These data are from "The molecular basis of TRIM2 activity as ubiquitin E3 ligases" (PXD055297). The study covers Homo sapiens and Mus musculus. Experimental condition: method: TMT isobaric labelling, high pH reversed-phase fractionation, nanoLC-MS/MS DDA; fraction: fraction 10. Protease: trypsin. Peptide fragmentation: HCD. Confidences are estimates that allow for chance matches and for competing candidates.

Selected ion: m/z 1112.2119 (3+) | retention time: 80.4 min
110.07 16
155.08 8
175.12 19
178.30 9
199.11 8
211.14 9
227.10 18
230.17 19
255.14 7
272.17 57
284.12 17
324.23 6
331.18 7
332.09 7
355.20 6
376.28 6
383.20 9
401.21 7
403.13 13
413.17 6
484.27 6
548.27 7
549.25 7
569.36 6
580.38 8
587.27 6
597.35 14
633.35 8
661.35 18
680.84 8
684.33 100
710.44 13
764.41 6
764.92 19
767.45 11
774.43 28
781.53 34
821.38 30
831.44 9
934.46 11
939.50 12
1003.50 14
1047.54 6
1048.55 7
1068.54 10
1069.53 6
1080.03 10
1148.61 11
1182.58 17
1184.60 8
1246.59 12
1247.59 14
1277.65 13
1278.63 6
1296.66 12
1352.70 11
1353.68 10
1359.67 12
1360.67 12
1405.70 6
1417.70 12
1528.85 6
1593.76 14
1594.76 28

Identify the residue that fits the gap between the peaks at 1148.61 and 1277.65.
The residue mass of glutamate (E) is 129.04, which matches the gap of 129.04.

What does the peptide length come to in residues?
A total of 29 residues.

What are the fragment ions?
- y1 +R, 175.12
- y2 +P, 272.17
- y3 +E, 401.21
- y5 +GE, 587.27
- y6 +P, 684.33
- y7 +H, 821.38
- y8 +L, 934.46
- y9 +L, 1047.54
- y10 +T, 1148.61
- y11 +E, 1277.65
- y12 +Q, 1405.70
- y14 +GM, 1593.76
- b3 +(tmt)-GM(ox)N, 548.27
- b4 +L, 661.35
- b5 +L, 774.43
- b8 +GGD, 1003.50
- b10 +EN, 1246.59
- b11 +L, 1359.67
- y2-NH3, 255.14
- b3-CH4SO, 484.27
- b4-CH4SO, 597.35
- b5-CH4SO, 710.44
- b6-CH4SO, 767.45
- b8-CH4SO, 939.50
- b9-CH4SO, 1068.54
- b10-CH4SO, 1182.58
- a4, 633.35
- GP internal, 155.08
- PE-CO internal, 199.11
- PE internal, 227.10
- GPE internal, 284.12
- PGEE internal, 413.17
- H immonium, 110.07
- whole tag, 230.17
- y9 isotope, 1048.55
- b11 isotope, 1360.67

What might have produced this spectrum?
(tmt)-GM(ox)NLLGGDENLGPEVGMQETLLHPGEEPR
Certainty: 99%